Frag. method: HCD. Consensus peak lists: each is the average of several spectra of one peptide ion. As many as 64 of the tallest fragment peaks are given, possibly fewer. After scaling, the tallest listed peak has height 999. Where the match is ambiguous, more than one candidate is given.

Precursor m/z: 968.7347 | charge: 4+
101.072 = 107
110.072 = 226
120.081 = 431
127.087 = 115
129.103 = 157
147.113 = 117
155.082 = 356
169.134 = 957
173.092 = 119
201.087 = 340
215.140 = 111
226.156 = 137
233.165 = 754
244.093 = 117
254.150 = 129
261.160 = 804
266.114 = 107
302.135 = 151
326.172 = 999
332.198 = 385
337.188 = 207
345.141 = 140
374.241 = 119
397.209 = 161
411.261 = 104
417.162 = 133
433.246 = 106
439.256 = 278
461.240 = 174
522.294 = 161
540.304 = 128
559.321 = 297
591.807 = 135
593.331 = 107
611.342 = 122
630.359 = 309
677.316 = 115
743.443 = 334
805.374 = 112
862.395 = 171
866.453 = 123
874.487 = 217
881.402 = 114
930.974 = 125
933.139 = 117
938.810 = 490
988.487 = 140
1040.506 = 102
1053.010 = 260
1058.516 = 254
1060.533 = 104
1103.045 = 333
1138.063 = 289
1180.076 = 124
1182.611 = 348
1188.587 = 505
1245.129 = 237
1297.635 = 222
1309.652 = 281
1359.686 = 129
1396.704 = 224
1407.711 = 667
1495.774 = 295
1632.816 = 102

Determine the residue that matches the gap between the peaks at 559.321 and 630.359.
The residue matching the gap of 71.038 is alanine (A), residue mass 71.037.

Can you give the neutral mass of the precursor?
Neutral mass = 4 × (m/z − 1.00728) = 3870.910 Da.

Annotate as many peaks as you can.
{"immonium Q": 101.072, "immonium H": 110.072, "immonium F": 120.081, "int. GP-CO": 127.087, "y1-H2O+": 129.103, "y1+": 147.113, "int. GP": 155.082, "int. TA": 173.092, "int. AE": 201.087, "int. IT": 215.140, "a2+": 233.165, "int. DQ": 244.093, "int. GPV": 254.150, "b2+": 261.160, "int. AET": 302.135, "int. PVE": 326.172, "b3+": 332.198, "int. TDQ": 345.141, "y3+": 374.241, "int. AETD": 417.162, "a4+": 433.246, "int. PVEI": 439.256, "b4+": 461.240, "int. PVPVE": 522.294, "int. PVEIT": 540.304, "y5+": 559.321, "y11++": 591.807, "int. PVEITA": 611.342, "y6+": 630.359, "b6+": 677.316, "y7+": 743.443, "b7+": 805.374, "b8+": 862.395, "y16++": 866.453, "y8+": 874.487, "y17++": 930.974, "y26+++": 938.810, "y18++": 988.487, "b10-H2O+": 1040.506, "y19++": 1053.010, "b10+": 1058.516, "y21++": 1138.063, "b22-H2O++": 1180.076, "y11+": 1182.611, "y22++": 1188.587, "y23++": 1245.129, "y12+": 1297.635, "y24++": 1309.652, "y13+": 1396.704, "y26++": 1407.711, "y14+": 1495.774}

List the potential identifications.
1. FLAETDQGPVPVEITAVEDEHVVVDGNHMLAGQNLK, probability 0.99

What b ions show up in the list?
b2, b3, b4, b6, b7, b8 and b10.